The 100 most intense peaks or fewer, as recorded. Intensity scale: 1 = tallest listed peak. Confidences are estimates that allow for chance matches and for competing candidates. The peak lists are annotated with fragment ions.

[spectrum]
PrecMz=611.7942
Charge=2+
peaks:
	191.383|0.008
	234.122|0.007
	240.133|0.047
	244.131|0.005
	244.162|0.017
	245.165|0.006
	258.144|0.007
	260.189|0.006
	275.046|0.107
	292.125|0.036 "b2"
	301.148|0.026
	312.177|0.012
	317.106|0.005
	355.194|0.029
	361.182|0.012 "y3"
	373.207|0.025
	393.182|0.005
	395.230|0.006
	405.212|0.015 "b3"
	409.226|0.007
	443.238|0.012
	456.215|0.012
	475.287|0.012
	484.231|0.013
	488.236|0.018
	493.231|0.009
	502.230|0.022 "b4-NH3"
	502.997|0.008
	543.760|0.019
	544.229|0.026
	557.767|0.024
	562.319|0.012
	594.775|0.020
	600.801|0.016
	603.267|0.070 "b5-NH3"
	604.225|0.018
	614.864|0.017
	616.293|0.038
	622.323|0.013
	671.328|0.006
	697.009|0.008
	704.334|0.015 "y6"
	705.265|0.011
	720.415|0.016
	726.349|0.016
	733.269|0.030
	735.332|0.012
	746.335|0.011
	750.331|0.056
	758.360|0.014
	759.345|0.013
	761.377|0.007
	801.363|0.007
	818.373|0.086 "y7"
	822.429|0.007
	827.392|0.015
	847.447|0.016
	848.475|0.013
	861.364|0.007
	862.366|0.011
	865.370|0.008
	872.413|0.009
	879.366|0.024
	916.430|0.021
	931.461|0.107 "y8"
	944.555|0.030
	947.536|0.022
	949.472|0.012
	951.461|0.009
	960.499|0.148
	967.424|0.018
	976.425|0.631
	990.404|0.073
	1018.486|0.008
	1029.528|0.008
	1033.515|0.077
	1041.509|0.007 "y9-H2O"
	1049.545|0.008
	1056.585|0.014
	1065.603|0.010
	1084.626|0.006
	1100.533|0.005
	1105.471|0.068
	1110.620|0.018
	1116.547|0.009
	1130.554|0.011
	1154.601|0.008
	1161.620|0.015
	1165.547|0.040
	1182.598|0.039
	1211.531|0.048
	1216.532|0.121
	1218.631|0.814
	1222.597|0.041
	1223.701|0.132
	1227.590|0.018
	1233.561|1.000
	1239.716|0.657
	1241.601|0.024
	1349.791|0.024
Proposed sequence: YQLNTNQGER (90%)
Molecular formula: C50H79N17O19
Monoisotopic mass: 1221.5738 Da
Mass error: +0.0 ppm
Share of listed intensity explained: 7%
Bond coverage: 4 of 9
Protein match: Tetratricopeptide repeat protein 14 (Ttc14, Q9CSP9)
Position in protein: 698-707
Taxon: Mus musculus

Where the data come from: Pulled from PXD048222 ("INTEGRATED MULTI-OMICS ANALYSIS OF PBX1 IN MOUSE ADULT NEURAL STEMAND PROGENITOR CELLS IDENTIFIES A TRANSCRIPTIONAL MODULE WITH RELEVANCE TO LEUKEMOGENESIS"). Biological source: Mus musculus. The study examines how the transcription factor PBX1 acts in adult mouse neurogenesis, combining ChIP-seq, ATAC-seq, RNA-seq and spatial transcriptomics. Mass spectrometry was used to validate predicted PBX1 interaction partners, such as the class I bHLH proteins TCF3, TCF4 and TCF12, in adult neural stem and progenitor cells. Proteolytic enzyme: trypsin. The instrument in this experiment was timsTOF Pro 2. Multiply charged fragments may be listed at their singly charged m/z, since the data were charge-deconvoluted.